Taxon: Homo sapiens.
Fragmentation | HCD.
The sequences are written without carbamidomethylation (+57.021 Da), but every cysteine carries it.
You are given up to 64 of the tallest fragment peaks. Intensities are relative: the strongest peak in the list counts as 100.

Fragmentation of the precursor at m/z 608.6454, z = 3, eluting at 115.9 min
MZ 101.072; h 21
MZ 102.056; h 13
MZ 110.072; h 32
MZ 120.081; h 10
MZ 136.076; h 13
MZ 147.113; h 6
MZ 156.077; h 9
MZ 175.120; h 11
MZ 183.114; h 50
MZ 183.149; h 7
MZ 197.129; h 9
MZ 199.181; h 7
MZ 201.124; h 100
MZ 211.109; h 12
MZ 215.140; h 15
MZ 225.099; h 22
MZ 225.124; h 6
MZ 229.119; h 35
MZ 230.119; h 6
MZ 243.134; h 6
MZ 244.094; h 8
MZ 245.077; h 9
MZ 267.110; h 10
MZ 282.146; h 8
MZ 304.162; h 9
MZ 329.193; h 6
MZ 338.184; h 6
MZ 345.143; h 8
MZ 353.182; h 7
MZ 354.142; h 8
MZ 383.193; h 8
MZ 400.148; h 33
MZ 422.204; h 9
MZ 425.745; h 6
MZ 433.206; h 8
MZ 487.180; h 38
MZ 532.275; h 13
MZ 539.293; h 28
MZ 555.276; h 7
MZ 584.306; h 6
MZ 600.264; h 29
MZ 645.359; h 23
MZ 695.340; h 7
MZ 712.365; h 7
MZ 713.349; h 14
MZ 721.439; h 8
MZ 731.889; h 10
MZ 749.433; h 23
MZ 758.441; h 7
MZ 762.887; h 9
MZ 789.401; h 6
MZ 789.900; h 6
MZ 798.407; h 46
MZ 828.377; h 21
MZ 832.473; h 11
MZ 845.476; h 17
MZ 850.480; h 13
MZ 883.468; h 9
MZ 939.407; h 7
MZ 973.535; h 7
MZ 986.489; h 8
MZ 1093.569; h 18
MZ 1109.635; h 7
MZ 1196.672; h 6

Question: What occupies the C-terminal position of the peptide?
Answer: Aspartate, i.e. D.

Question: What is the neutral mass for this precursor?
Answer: It is 1822.914 Da, since (m/z − 1.00728) × 3 gives that value.

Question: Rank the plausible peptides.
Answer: EVATRPLTQDLLSHED
ID confidence: high

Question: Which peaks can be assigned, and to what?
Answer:
  101.072 Imm-Q
  102.056 a1
  110.072 Imm-H
  197.129 internal LT-H2O
  201.124 a2
  211.109 b2-H2O
  215.140 internal LT
  225.099 internal SH
  229.119 b2
  244.094 y4 2+
  245.077 y2-H2O
  267.110 internal HE
  282.146 b3-H2O
  329.193 internal ATR
  338.184 internal LSH
  345.143 internal TQD
  354.142 internal SHE
  383.193 b4-H2O
  400.148 y3
  425.745 b8-H2O 2+
  487.180 y4
  539.293 b5-H2O
  555.276 internal PLTQD
  600.264 y5
  695.340 y6-H2O
  712.365 y12 2+
  713.349 y6
  749.433 b7-H2O
  762.887 y13 2+
  789.401 y14-H2O 2+
  789.900 y14-NH3 2+
  798.407 y14 2+
  828.377 y7
  850.480 b8-H2O
  939.407 y8-NH3
  1093.569 b10-H2O